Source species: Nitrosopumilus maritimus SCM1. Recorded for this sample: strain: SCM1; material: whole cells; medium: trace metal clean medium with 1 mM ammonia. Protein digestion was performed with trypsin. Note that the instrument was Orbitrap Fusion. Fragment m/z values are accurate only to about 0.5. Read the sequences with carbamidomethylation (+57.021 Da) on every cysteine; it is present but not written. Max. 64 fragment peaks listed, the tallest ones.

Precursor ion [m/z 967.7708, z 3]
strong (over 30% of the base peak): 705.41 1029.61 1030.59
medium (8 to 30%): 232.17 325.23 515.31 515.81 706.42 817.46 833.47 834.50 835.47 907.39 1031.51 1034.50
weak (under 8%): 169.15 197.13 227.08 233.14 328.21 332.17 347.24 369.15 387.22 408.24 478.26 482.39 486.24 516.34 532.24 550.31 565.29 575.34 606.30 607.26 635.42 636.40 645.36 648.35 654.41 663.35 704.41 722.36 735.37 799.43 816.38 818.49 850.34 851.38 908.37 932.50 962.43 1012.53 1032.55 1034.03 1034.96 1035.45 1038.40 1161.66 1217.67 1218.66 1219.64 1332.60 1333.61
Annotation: [(232.17, "y2"), (347.24, "y3"), (478.26, "y4"), (648.35, "y6"), (705.41, "y7"), (833.47, "y8"), (1029.61, "y10"), (515.31, "y10^2+"), (1217.67, "y12"), (1332.60, "y13"), (1034.03, "y19^2+"), (550.31, "b5"), (835.47, "b8"), (1012.53, "y10-17"), (532.24, "b5-18"), (645.36, "b6-18"), (817.46, "b8-18"), (635.42, "a6"), (706.42, "y7 isotope"), (818.49, "b8-18 isotope"), (834.50, "y8 isotope"), (1030.59, "y10 isotope"), (1218.66, "y12 isotope"), (1333.61, "y13 isotope")]
Match: YSVAEITAPETYDEDGMPVQGGLMDGR (99%)
Modified residues: none
Elemental formula: C123H189N31O46S2
Precursor error: +2.1 ppm
Intensity explained: 62%
Backbone bonds with an ion: 11 of 26
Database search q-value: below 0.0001
Protein: Multifunctional fusion protein (rpo1C, A9A460)
Position in protein: 25-51
Protein's organism: Nitrosopumilus maritimus
Precursor neutral mass: 2900.291 Da
Residues the ladder does not order: Y1-E5, I6-A8, P9-E14, G16-M17, P18-V19, G22-L23, G26-R27